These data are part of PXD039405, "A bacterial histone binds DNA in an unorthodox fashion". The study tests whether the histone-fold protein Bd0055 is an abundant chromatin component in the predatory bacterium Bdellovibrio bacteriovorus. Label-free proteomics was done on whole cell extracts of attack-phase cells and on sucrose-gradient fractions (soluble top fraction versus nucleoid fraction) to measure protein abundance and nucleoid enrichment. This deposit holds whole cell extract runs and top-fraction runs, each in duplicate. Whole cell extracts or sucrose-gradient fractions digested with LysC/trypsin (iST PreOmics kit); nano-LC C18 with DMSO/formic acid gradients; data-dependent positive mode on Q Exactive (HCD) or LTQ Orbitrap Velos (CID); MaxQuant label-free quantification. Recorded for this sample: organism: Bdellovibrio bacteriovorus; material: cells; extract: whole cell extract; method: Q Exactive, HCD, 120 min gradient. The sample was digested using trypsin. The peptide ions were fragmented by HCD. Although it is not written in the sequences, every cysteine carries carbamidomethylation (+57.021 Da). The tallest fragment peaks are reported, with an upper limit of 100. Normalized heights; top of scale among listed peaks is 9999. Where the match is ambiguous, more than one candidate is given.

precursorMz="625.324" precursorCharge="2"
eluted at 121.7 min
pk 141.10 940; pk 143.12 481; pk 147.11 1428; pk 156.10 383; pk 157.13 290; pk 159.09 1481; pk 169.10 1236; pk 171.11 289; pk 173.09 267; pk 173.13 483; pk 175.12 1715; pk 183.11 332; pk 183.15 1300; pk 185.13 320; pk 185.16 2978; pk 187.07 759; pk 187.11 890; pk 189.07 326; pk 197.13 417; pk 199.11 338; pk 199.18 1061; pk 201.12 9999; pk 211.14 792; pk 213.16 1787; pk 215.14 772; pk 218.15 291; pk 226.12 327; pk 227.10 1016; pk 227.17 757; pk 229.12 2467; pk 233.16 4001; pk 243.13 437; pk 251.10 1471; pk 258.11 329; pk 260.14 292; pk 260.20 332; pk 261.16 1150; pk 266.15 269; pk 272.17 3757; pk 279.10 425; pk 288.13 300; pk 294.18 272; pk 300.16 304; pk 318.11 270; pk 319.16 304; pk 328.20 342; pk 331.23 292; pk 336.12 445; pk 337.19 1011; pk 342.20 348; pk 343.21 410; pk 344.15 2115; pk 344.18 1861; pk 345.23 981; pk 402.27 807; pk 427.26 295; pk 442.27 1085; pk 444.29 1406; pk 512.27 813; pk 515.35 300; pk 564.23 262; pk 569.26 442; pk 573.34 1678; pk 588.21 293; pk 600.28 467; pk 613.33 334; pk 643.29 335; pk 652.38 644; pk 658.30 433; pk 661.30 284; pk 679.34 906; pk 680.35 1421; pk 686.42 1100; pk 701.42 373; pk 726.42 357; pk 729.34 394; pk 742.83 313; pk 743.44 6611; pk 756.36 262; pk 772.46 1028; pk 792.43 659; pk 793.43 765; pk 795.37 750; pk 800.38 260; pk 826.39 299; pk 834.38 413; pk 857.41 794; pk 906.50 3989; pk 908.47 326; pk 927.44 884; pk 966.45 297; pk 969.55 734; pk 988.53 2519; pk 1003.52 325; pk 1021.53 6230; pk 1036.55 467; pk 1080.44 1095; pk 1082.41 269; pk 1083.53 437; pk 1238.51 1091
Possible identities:
#1 DIDYGLEVGIR | 99%
Modifications: none | Formula: C55H88N14O19 | Cleavages seen: 8 of 10 | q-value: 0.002 | Cleavage: one end was not made by the enzyme
Peaks accounted for: y1 (175.12); y3 (345.23); y4 (444.29); y5 (573.34); y6 (686.42); y7 (743.44); y8 (906.50); y9 (1021.53); b2 (229.12); b3 (344.15); b5 (564.23); y3-NH3 (328.20); y4-NH3 (427.26); y7-NH3 (726.42); y9-H2O (1003.52); a2 (201.12); internal-GLE (300.16); internal-DYG (336.12); internal-LEV (342.20)